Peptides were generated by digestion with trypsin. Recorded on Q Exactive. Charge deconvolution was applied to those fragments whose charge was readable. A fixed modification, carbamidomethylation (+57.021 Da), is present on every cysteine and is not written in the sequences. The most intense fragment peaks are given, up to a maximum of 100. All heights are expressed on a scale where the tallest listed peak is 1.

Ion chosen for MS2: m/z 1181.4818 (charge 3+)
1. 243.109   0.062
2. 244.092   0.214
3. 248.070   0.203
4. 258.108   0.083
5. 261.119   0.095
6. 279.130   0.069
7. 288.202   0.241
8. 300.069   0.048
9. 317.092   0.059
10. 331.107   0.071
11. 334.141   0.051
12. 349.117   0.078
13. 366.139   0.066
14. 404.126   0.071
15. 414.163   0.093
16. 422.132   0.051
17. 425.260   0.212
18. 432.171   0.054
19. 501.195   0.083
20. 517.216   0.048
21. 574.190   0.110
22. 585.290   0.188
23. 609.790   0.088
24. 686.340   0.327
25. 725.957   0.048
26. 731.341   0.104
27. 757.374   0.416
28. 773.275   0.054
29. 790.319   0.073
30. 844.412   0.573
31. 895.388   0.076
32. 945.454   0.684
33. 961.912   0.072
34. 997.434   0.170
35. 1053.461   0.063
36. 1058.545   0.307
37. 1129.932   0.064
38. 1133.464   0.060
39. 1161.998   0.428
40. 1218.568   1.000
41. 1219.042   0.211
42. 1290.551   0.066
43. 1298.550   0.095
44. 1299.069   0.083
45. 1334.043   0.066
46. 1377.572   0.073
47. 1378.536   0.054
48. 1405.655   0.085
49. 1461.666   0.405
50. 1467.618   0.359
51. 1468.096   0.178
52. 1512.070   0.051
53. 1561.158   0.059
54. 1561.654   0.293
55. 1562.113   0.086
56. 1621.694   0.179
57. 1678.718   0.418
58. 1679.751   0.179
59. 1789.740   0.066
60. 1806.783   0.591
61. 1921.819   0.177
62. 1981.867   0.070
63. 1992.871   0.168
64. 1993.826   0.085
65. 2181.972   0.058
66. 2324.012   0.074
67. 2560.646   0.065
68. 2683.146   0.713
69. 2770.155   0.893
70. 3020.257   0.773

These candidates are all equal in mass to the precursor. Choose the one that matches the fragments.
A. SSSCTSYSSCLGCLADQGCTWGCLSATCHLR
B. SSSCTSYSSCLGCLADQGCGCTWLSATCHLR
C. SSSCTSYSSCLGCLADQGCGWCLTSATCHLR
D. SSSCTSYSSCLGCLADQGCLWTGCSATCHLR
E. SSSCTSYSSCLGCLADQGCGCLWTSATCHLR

C
b and y ion matches: 23 for A, 23 for B, 27 for C, 23 for D and 24 for E.

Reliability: 99%
Fragment ions: b3-H2O at 244.092 | SC internal at 248.070 | y2 at 288.202 | SCT-H2O internal at 331.107 | SCT internal at 349.117 | b4-H2O at 404.126 | b4 at 422.132 | y3 at 425.260 | y4 at 585.290 | y10^2 at 609.790 | y5 at 686.340 | y12^2 at 731.341 | y6 at 757.374 | b7 at 773.275 | y7 at 844.412 | y15-NH3^2 at 895.388 | y8 at 945.454 | y18^2 at 1053.461 | y9 at 1058.545 | y19^2 at 1133.464 | y20^2 at 1161.998 | y10 at 1218.568 | y22^2 at 1298.550 | y12 at 1461.666 | y27^2 at 1561.158 | y13 at 1621.694 | y14 at 1678.718 | y15-NH3 at 1789.740 | y15 at 1806.783 | y16 at 1921.819 | y17 at 1992.871 | y23 at 2683.146 | y24 at 2770.155 | y26 at 3020.257